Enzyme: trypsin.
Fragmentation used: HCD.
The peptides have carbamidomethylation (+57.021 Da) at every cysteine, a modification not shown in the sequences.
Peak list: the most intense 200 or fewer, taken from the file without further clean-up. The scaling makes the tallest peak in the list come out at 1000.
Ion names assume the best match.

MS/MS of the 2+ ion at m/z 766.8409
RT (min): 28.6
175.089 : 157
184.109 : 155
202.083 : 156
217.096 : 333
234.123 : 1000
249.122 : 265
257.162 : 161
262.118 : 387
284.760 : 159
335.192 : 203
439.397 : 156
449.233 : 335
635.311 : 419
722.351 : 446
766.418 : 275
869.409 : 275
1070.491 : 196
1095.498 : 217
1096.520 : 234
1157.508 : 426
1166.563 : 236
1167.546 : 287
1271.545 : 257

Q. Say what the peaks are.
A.
335.192 y3
449.233 y4
635.311 y5
722.351 y6
869.409 y7
1070.491 y9
1157.508 y10
1271.545 y11
262.118 b2
234.123 a2
202.083 NS internal

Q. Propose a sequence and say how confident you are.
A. NFNSSNFSWNSTK
Posterior probability: 0.99

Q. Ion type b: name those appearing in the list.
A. b2.

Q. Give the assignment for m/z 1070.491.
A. Identity of m/z 1070.491: y9 - the last 9 residues (SNFSWNSTK), charge 1+.

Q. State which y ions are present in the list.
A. y3, y4, y5, y6, y7, y9, y10 and y11.

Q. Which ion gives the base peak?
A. At m/z 234.123: a2, corresponding to the first 2 residues (NF), charge 1+, minus CO.